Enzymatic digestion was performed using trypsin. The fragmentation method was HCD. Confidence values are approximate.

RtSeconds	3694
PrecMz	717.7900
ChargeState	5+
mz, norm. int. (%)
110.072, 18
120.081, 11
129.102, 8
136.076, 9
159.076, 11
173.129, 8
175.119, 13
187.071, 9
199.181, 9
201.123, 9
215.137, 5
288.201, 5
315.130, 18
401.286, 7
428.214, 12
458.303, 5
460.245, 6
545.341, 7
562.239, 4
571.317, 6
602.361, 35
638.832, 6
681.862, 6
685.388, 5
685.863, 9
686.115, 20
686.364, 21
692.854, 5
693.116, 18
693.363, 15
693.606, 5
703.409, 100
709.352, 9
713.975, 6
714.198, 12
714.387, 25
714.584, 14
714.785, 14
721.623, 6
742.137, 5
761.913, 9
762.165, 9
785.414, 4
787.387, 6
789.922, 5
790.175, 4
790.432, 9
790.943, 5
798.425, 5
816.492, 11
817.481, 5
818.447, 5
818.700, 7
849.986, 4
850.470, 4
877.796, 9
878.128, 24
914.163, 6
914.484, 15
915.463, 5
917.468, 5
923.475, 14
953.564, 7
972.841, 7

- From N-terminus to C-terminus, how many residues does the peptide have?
  It contains 32 residues.

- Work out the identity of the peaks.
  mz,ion
175.119,y1 +R
288.201,y2 +L
401.286,y3 +L
458.303,y4 +G
545.341,y5 +S
602.361,y6 +G
703.409,y7 +T
816.492,y8 +I
953.564,y9 +H
638.832,y12²⁺ +HAD
787.387,y14²⁺ +HC[Carbamidomethyl]
972.841,y26³⁺
187.071,b2 +DA
315.130,b3 +Q
428.214,b4 +L
798.425,b7 +IKE
878.128,b23³⁺
685.388,y7-H2O
159.076,a2
714.387,precursor-NH3⁵⁺
215.137,internal-IT
110.072,Imm-H
136.076,Imm-Y
714.584,precursor-NH3⁵⁺ iso1
714.785,precursor-NH3⁵⁺ iso2

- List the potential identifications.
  {"DAQLIKELGLRLLYAVNTHC[Carbamidomethyl]HADHITGSGLLR": "very strong"}

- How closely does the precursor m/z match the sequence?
  Calculation gives m/z 717.7882, hence an error of +2.5 ppm.